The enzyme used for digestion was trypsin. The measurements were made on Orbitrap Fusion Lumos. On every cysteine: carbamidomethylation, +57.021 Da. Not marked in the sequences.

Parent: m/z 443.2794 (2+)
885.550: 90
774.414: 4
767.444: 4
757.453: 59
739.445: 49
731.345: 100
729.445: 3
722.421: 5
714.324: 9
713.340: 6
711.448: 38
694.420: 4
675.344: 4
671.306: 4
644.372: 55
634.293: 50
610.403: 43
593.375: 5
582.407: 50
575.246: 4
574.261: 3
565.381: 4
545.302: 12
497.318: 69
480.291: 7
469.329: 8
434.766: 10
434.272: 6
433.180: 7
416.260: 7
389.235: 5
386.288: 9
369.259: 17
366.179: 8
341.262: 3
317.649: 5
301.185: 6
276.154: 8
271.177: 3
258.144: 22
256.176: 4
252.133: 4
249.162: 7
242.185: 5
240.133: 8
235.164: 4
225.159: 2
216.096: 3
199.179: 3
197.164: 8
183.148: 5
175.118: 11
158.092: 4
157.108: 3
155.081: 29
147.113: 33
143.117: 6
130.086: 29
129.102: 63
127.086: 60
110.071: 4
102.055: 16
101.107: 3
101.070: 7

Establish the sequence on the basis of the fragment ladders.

The neutral mass calculated from the precursor m/z 443.2794 and charge 2+ is 884.544 Da.

Reading the y ions from the C-terminus, with water plus a proton (19.018) as the start:
y1 147.113: +128.095 = K
y2 276.154: +129.041 = E
y3 389.235: +113.081 = L/I
y 729.445: +340.210 = an unread stretch
Going from the last y ion to the whole peptide (MH+): 156.11 = R

Reading from the N-terminal end, the b series starts at a proton (1.007):
b2 256.176: +255.169 = possibly R + V
b3 369.259: +113.083 = L/I
b4 497.318: +128.059 = Q
b5 610.403: +113.085 = L/I
b6 739.445: +129.042 = E
Taking water and the last b ion from MH+ leaves 128.10 = K

Between the cleavages of b 256.176 and y 729.445, by the precursor mass: 99.06 = V

The spectrum is assigned to RVLQLEK, calculated mass 884.544 Da. The steps do not tell L from I, so the letters chosen there are not shown by the ladders.

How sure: 99%
Peaks accounted for: 101.070 -> imm. Q; 101.107 -> imm. K; 102.055 -> imm. E; 129.102 -> y1-H2O; 130.086 -> y1-NH3; 147.113 -> y1; 249.162 -> b4²⁺; 256.176 -> b2; 258.144 -> y2-H2O; 276.154 -> y2; 341.262 -> a3; 369.259 -> b3; 389.235 -> y3; 434.272 -> p-H2O²⁺; 434.766 -> p-NH3²⁺; 480.291 -> b4-NH3; 497.318 -> b4; 582.407 -> a5; 593.375 -> b5-NH3; 610.403 -> b5; 711.448 -> y6-H2O; 722.421 -> b6-NH3; 729.445 -> y6; 739.445 -> b6; 885.550 -> p